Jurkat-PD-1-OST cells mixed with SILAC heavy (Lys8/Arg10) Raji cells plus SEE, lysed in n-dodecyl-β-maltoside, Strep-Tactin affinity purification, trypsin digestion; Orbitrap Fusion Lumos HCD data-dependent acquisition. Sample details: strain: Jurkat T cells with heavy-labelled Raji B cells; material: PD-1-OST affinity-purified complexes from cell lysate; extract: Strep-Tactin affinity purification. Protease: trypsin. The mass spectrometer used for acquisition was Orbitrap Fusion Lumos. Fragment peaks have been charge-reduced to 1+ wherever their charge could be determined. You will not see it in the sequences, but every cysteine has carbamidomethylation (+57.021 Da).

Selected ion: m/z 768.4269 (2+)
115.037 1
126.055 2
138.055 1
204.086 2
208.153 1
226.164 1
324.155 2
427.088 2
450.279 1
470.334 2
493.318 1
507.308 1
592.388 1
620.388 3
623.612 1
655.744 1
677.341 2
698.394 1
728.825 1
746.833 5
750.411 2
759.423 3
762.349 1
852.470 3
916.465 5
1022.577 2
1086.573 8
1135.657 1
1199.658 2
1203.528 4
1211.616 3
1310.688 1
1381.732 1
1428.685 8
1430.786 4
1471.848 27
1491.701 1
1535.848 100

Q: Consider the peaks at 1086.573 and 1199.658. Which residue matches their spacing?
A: Taking the difference yields 113.085, in agreement with leucine or isoleucine (L/I), residue mass 113.084.

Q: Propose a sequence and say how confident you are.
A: K(+8)AEIGIAM(ox)GSGTAVAK(+8)
Est. probability: 99%

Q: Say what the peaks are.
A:
m/z 226.164: y2
m/z 698.394: y8
m/z 916.465: y10
m/z 1086.573: y12
m/z 1199.658: y13
m/z 208.153: b2
m/z 450.279: b4
m/z 507.308: b5
m/z 620.388: b6
m/z 1211.616: b13
m/z 1310.688: b14
m/z 1381.732: b15
m/z 852.470: y10-CH4SO
m/z 1022.577: y12-CH4SO
m/z 1135.657: y13-CH4SO
m/z 592.388: a6
m/z 759.423: precursor-H2O²⁺
m/z 1535.848: precursor

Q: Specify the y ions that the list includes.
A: y2, y8, y10, y12 and y13.

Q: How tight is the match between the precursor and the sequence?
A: Using the theoretical m/z of 768.4253, one obtains an error of +2.1 ppm.

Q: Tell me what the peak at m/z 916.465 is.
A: m/z 916.465: y10, the last 10 residues (AMGSGTAVAK), charge 1+.

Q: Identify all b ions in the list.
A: b2, b4, b5, b6, b13, b14 and b15.